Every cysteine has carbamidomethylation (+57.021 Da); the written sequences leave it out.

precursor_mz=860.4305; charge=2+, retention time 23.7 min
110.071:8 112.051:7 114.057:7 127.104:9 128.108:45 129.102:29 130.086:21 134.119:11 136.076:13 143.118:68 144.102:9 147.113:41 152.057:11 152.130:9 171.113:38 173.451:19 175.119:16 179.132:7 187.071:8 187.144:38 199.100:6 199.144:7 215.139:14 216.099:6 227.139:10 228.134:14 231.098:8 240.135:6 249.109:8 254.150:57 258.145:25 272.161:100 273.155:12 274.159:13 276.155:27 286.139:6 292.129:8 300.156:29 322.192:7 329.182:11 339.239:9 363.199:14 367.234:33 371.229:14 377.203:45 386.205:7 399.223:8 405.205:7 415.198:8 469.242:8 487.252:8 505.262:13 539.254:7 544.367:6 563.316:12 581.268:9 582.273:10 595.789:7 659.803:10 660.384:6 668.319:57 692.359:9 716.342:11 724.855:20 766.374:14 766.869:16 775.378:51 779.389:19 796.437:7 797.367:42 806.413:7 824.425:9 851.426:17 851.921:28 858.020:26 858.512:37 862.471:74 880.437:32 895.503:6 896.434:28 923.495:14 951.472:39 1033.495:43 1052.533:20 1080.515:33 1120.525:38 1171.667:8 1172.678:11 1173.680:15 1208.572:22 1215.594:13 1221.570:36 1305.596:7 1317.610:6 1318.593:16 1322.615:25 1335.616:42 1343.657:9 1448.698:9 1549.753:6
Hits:
  GITINTSHVEYQTEK (0.99)
Error: -0.6 ppm
Intensity explained: 61%
Bonds covered: 13 of 14
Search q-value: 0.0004
Precursor neutral mass: 1718.846 Da
What each peak is: 110.071 -> H immonium; 129.102 -> y1-H2O; 130.086 -> y1-NH3; 136.076 -> Y immonium; 143.118 -> a2; 147.113 -> y1; 171.113 -> b2; 187.144 -> IT-CO internal; 215.139 -> IT internal; 216.099 -> NT internal; 228.134 -> IN internal; 231.098 -> TE internal; 254.150 -> b3-H2O; 258.145 -> y2-H2O; 272.161 -> b3; 276.155 -> y2; 292.129 -> YQ internal; 329.182 -> TIN internal; 367.234 -> b4-H2O; 377.203 -> y3; 487.252 -> y4-H2O; 505.262 -> y4; 659.803 -> y11-NH3++; 668.319 -> y5; 716.342 -> y12-NH3++; 724.855 -> y12++; 766.374 -> y13-H2O++; 766.869 -> y13-NH3++; 775.378 -> y13++; 797.367 -> y6; 806.413 -> b8-H2O; 824.425 -> b8; 851.426 -> prec-H2O++; 851.921 -> prec-NH3++; 895.503 -> a9; 896.434 -> y7; 923.495 -> b9; 1033.495 -> y8; 1052.533 -> b10; 1120.525 -> y9; 1215.594 -> b11; 1221.570 -> y10; 1317.610 -> y11-H2O; 1318.593 -> y11-NH3; 1335.616 -> y11; 1343.657 -> b12; 1448.698 -> y12; 1549.753 -> y13

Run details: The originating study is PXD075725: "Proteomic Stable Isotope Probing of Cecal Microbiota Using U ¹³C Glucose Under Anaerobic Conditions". Proteins extracted from anaerobic cultures, FASP trypsin digestion (30 kDa filters), desalted; 1 µg peptides on XSelect CSH C18 nanoLC, 90 min gradient, Orbitrap Fusion DDA, HCD MS2 at 30,000 resolution, 5 m/z isolation window. Experimental condition: organism: mouse cecal microbiota; treatment: 100% U-13C glucose labelling; medium: deoxygenated M9 medium with 0.3 g/L sodium thioglycolate; setting: anaerobic incubation. Proteins were digested with trypsin. Mass spectrometer: Orbitrap Fusion Lumos. Fragmentation method: HCD.